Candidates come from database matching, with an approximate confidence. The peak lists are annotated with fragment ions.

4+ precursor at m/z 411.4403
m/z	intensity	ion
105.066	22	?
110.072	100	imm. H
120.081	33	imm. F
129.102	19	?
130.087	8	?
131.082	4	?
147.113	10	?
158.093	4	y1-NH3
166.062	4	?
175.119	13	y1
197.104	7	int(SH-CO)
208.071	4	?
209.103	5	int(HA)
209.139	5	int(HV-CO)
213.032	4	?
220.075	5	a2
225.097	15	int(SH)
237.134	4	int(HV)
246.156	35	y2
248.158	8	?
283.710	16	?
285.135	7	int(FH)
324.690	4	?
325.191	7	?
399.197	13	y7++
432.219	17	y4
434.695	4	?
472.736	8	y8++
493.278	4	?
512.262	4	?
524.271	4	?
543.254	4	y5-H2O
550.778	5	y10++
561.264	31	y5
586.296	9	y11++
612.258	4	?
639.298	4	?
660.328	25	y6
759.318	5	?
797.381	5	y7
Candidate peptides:
#1 SC(+57.02)SHAGVFHVEGEAR (very strong)
Formula: C68H103N23O23S
Error: +0.2 ppm
Backbone bonds with an ion: 9 of 14
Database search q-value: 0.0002
Observed mass: 1641.732 Da
Order not shown by the fragments: S1-H4, G6-V7, G12-E13

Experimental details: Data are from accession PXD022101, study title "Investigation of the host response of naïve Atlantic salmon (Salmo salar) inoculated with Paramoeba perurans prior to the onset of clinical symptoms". The specimen is from Salmo salar. Experimental condition: material: blood serum. Proteolysis was carried out with trypsin. Recorded with HCD fragmentation (instrument: Q Exactive).